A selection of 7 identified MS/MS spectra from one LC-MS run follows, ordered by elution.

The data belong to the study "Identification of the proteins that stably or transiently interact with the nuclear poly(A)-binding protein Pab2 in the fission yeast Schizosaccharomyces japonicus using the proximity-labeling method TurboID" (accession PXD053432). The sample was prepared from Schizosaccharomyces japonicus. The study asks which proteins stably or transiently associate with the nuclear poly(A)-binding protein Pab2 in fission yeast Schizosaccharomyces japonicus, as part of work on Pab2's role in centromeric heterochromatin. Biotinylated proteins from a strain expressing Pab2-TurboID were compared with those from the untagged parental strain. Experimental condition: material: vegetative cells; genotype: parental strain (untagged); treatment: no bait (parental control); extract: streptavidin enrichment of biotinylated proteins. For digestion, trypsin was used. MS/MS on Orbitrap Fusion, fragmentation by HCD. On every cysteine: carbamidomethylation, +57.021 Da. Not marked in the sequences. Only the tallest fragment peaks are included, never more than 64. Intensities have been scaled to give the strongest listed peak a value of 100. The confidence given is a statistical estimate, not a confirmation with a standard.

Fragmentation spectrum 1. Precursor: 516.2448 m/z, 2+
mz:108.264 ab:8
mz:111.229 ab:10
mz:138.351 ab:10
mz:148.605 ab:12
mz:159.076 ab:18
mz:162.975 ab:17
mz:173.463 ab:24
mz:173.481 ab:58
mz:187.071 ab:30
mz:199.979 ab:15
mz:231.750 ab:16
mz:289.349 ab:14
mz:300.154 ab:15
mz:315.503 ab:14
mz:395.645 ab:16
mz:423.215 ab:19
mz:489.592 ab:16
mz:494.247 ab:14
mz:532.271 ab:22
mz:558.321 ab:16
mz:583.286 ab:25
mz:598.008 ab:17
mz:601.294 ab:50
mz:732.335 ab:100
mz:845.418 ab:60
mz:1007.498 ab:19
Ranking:
  GELMETHSK - 90%
Marked peaks:
mz:108.264 ab:8 (?)
mz:111.229 ab:10 (?)
mz:138.351 ab:10 (?)
mz:148.605 ab:12 (?)
mz:159.076 ab:18 (a2)
mz:162.975 ab:17 (?)
mz:173.463 ab:24 (?)
mz:173.481 ab:58 (?)
mz:187.071 ab:30 (b2)
mz:199.979 ab:15 (?)
mz:231.750 ab:16 (?)
mz:289.349 ab:14 (?)
mz:300.154 ab:15 (b3)
mz:315.503 ab:14 (?)
mz:395.645 ab:16 (?)
mz:423.215 ab:19 (y7(2+))
mz:489.592 ab:16 (?)
mz:494.247 ab:14 (?)
mz:532.271 ab:22 (?)
mz:558.321 ab:16 (?)
mz:583.286 ab:25 (y5-H2O)
mz:598.008 ab:17 (?)
mz:601.294 ab:50 (y5)
mz:732.335 ab:100 (y6)
mz:845.418 ab:60 (y7)
mz:1007.498 ab:19 (?)

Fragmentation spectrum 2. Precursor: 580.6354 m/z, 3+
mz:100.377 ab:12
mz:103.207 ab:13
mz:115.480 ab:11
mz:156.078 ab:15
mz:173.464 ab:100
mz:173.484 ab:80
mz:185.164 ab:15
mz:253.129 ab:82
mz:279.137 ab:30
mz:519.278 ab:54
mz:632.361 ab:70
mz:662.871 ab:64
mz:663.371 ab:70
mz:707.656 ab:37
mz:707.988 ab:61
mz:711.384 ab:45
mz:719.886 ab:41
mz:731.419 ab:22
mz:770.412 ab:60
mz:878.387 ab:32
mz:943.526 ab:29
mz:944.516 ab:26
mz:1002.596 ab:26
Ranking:
  EATNGGAHGTLVLSTSPK - 90%
Marked peaks:
mz:100.377 ab:12 (?)
mz:103.207 ab:13 (?)
mz:115.480 ab:11 (?)
mz:156.078 ab:15 (?)
mz:173.464 ab:100 (?)
mz:173.484 ab:80 (?)
mz:185.164 ab:15 (?)
mz:253.129 ab:82 (?)
mz:279.137 ab:30 (?)
mz:519.278 ab:54 (y5)
mz:632.361 ab:70 (y6)
mz:662.871 ab:64 (y14(2+))
mz:663.371 ab:70 (y14(2+)+i)
mz:707.656 ab:37 (?)
mz:707.988 ab:61 (?)
mz:711.384 ab:45 (?)
mz:719.886 ab:41 (y15(2+))
mz:731.419 ab:22 (?)
mz:770.412 ab:60 (y16(2+))
mz:878.387 ab:32 (b10-H2O)
mz:943.526 ab:29 (?)
mz:944.516 ab:26 (?)
mz:1002.596 ab:26 (y10)

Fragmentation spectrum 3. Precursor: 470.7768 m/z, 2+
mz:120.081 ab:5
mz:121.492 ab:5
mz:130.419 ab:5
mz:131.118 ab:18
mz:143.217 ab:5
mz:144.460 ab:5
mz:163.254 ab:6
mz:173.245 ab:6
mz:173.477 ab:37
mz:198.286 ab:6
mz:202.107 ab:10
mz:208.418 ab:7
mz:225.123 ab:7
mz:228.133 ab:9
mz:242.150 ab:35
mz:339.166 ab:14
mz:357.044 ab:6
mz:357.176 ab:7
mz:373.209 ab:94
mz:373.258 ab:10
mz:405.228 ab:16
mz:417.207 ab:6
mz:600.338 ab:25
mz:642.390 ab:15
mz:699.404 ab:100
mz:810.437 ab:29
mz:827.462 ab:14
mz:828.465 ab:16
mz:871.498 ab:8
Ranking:
  LQVQVPEK - 99%
Marked peaks:
mz:120.081 ab:5 (?)
mz:121.492 ab:5 (?)
mz:130.419 ab:5 (?)
mz:131.118 ab:18 (?)
mz:143.217 ab:5 (?)
mz:144.460 ab:5 (?)
mz:163.254 ab:6 (?)
mz:173.245 ab:6 (?)
mz:173.477 ab:37 (?)
mz:198.286 ab:6 (?)
mz:202.107 ab:10 (?)
mz:208.418 ab:7 (?)
mz:225.123 ab:7 (b2-NH3)
mz:228.133 ab:9 (int(QV))
mz:242.150 ab:35 (b2)
mz:339.166 ab:14 (?)
mz:357.044 ab:6 (?)
mz:357.176 ab:7 (?)
mz:373.209 ab:94 (y3)
mz:373.258 ab:10 (?)
mz:405.228 ab:16 (y7-H2O(2+))
mz:417.207 ab:6 (?)
mz:600.338 ab:25 (y5)
mz:642.390 ab:15 (?)
mz:699.404 ab:100 (y6)
mz:810.437 ab:29 (y7-NH3)
mz:827.462 ab:14 (y7)
mz:828.465 ab:16 (?)
mz:871.498 ab:8 (?)

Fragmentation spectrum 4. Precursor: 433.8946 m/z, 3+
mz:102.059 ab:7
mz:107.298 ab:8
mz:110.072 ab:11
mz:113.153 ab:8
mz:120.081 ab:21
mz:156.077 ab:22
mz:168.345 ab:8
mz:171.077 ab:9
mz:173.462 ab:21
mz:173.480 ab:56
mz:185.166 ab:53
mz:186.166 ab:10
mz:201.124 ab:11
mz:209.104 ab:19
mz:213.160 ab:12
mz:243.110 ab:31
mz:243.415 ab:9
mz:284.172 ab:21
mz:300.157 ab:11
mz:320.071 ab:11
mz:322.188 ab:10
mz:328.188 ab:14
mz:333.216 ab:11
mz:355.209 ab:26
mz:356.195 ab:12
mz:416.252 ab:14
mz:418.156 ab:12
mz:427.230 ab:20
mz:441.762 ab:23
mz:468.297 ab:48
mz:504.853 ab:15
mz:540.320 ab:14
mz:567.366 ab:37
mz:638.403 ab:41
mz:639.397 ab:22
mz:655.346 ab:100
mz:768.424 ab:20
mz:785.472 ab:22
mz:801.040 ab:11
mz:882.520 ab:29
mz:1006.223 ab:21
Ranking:
  TDNSPFAVIAHK - 99%
Marked peaks:
mz:102.059 ab:7 (?)
mz:107.298 ab:8 (?)
mz:110.072 ab:11 (imm(H))
mz:113.153 ab:8 (?)
mz:120.081 ab:21 (imm(F))
mz:156.077 ab:22 (?)
mz:168.345 ab:8 (?)
mz:171.077 ab:9 (?)
mz:173.462 ab:21 (?)
mz:173.480 ab:56 (?)
mz:185.166 ab:53 (?)
mz:186.166 ab:10 (?)
mz:201.124 ab:11 (?)
mz:209.104 ab:19 (?)
mz:213.160 ab:12 (?)
mz:243.110 ab:31 (?)
mz:243.415 ab:9 (?)
mz:284.172 ab:21 (y2)
mz:300.157 ab:11 (?)
mz:320.071 ab:11 (?)
mz:322.188 ab:10 (int(IAH))
mz:328.188 ab:14 (?)
mz:333.216 ab:11 (?)
mz:355.209 ab:26 (y3)
mz:356.195 ab:12 (?)
mz:416.252 ab:14 (?)
mz:418.156 ab:12 (b4)
mz:427.230 ab:20 (?)
mz:441.762 ab:23 (y8(2+))
mz:468.297 ab:48 (y4)
mz:504.853 ab:15 (?)
mz:540.320 ab:14 (?)
mz:567.366 ab:37 (y5)
mz:638.403 ab:41 (y6)
mz:639.397 ab:22 (?)
mz:655.346 ab:100 (?)
mz:768.424 ab:20 (?)
mz:785.472 ab:22 (y7)
mz:801.040 ab:11 (?)
mz:882.520 ab:29 (y8)
mz:1006.223 ab:21 (?)

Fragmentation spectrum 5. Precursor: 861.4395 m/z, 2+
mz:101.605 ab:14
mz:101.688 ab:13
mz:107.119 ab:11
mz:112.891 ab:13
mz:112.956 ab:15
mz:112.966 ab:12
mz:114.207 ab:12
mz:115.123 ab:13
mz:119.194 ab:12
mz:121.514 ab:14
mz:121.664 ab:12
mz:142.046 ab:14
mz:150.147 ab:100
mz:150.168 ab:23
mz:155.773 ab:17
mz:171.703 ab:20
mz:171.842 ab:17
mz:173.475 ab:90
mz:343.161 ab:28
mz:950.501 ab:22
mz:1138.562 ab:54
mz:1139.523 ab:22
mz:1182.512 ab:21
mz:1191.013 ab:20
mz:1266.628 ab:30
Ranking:
  INDLQTSANNDIYLK - 90%
Marked peaks:
mz:101.605 ab:14 (?)
mz:101.688 ab:13 (?)
mz:107.119 ab:11 (?)
mz:112.891 ab:13 (?)
mz:112.956 ab:15 (?)
mz:112.966 ab:12 (?)
mz:114.207 ab:12 (?)
mz:115.123 ab:13 (?)
mz:119.194 ab:12 (?)
mz:121.514 ab:14 (?)
mz:121.664 ab:12 (?)
mz:142.046 ab:14 (?)
mz:150.147 ab:100 (?)
mz:150.168 ab:23 (?)
mz:155.773 ab:17 (?)
mz:171.703 ab:20 (?)
mz:171.842 ab:17 (?)
mz:173.475 ab:90 (?)
mz:343.161 ab:28 (b3)
mz:950.501 ab:22 (y8)
mz:1138.562 ab:54 (y10)
mz:1139.523 ab:22 (?)
mz:1182.512 ab:21 (?)
mz:1191.013 ab:20 (?)
mz:1266.628 ab:30 (y11)

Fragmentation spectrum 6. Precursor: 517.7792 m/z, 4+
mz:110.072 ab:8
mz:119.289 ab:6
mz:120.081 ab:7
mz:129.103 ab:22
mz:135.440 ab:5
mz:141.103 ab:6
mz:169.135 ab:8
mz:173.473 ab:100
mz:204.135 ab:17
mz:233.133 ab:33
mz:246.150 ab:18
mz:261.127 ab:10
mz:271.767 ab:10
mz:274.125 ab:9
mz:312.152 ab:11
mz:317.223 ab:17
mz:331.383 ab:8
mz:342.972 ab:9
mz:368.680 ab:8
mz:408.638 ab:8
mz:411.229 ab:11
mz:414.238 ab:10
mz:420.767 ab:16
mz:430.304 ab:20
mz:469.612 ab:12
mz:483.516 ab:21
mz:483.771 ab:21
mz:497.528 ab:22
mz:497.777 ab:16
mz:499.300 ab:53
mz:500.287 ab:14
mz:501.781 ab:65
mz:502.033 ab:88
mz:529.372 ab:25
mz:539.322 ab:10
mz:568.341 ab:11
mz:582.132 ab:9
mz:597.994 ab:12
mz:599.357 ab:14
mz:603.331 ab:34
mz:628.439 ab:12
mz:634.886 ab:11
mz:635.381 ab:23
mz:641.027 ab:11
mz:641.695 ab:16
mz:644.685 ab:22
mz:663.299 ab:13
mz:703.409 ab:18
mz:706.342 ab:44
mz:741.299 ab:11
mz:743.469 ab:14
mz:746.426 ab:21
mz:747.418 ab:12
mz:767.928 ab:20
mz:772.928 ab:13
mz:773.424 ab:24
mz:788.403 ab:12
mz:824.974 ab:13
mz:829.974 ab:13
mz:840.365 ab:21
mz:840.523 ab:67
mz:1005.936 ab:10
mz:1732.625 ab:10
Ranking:
  M[Oxidation]LCIEHSNVKPDVVILGK - 99%
Marked peaks:
mz:110.072 ab:8 (imm(H))
mz:119.289 ab:6 (?)
mz:120.081 ab:7 (?)
mz:129.103 ab:22 (y1-H2O)
mz:135.440 ab:5 (?)
mz:141.103 ab:6 (?)
mz:169.135 ab:8 (?)
mz:173.473 ab:100 (?)
mz:204.135 ab:17 (y2)
mz:233.133 ab:33 (a2)
mz:246.150 ab:18 (?)
mz:261.127 ab:10 (b2)
mz:271.767 ab:10 (?)
mz:274.125 ab:9 (?)
mz:312.152 ab:11 (?)
mz:317.223 ab:17 (y3)
mz:331.383 ab:8 (?)
mz:342.972 ab:9 (?)
mz:368.680 ab:8 (?)
mz:408.638 ab:8 (?)
mz:411.229 ab:11 (?)
mz:414.238 ab:10 (?)
mz:420.767 ab:16 (y8(2+))
mz:430.304 ab:20 (y4)
mz:469.612 ab:12 (?)
mz:483.516 ab:21 (?)
mz:483.771 ab:21 (?)
mz:497.528 ab:22 (?)
mz:497.777 ab:16 (?)
mz:499.300 ab:53 (?)
mz:500.287 ab:14 (?)
mz:501.781 ab:65 (parent-CH4SO(4+))
mz:502.033 ab:88 (parent-CH4SO(4+)+i)
mz:529.372 ab:25 (y5)
mz:539.322 ab:10 (?)
mz:568.341 ab:11 (?)
mz:582.132 ab:9 (?)
mz:597.994 ab:12 (?)
mz:599.357 ab:14 (?)
mz:603.331 ab:34 (y16(3+))
mz:628.439 ab:12 (y6)
mz:634.886 ab:11 (y12(2+))
mz:635.381 ab:23 (?)
mz:641.027 ab:11 (y17(3+))
mz:641.695 ab:16 (?)
mz:644.685 ab:22 (?)
mz:663.299 ab:13 (?)
mz:703.409 ab:18 (y13(2+))
mz:706.342 ab:44 (?)
mz:741.299 ab:11 (?)
mz:743.469 ab:14 (y7)
mz:746.426 ab:21 (?)
mz:747.418 ab:12 (?)
mz:767.928 ab:20 (y14(2+))
mz:772.928 ab:13 (?)
mz:773.424 ab:24 (?)
mz:788.403 ab:12 (?)
mz:824.974 ab:13 (?)
mz:829.974 ab:13 (?)
mz:840.365 ab:21 (?)
mz:840.523 ab:67 (y8)
mz:1005.936 ab:10 (?)
mz:1732.625 ab:10 (?)

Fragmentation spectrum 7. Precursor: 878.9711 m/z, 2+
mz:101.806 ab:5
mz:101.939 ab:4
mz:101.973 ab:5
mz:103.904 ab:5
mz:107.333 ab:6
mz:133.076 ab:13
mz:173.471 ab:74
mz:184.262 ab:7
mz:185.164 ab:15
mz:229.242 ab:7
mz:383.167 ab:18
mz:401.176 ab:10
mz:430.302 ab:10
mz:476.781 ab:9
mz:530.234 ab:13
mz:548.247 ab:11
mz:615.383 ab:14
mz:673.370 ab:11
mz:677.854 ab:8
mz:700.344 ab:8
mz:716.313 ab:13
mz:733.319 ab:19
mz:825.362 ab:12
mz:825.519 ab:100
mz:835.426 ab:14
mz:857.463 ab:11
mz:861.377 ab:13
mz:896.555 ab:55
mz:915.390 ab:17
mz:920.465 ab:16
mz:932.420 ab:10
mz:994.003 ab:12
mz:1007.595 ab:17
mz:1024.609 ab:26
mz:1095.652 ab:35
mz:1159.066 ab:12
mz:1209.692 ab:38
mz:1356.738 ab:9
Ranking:
  SAGGGAFNAQAPLGQAIVK - 90%
Marked peaks:
mz:101.806 ab:5 (?)
mz:101.939 ab:4 (?)
mz:101.973 ab:5 (?)
mz:103.904 ab:5 (?)
mz:107.333 ab:6 (?)
mz:133.076 ab:13 (?)
mz:173.471 ab:74 (?)
mz:184.262 ab:7 (?)
mz:185.164 ab:15 (?)
mz:229.242 ab:7 (?)
mz:383.167 ab:18 (b6-H2O)
mz:401.176 ab:10 (b6)
mz:430.302 ab:10 (y4)
mz:476.781 ab:9 (?)
mz:530.234 ab:13 (b7-H2O)
mz:548.247 ab:11 (b7)
mz:615.383 ab:14 (y6)
mz:673.370 ab:11 (?)
mz:677.854 ab:8 (?)
mz:700.344 ab:8 (?)
mz:716.313 ab:13 (?)
mz:733.319 ab:19 (b9)
mz:825.362 ab:12 (?)
mz:825.519 ab:100 (y8)
mz:835.426 ab:14 (?)
mz:857.463 ab:11 (?)
mz:861.377 ab:13 (b10)
mz:896.555 ab:55 (y9)
mz:915.390 ab:17 (b11-NH3)
mz:920.465 ab:16 (?)
mz:932.420 ab:10 (b11)
mz:994.003 ab:12 (?)
mz:1007.595 ab:17 (y10-NH3)
mz:1024.609 ab:26 (y10)
mz:1095.652 ab:35 (y11)
mz:1159.066 ab:12 (?)
mz:1209.692 ab:38 (y12)
mz:1356.738 ab:9 (?)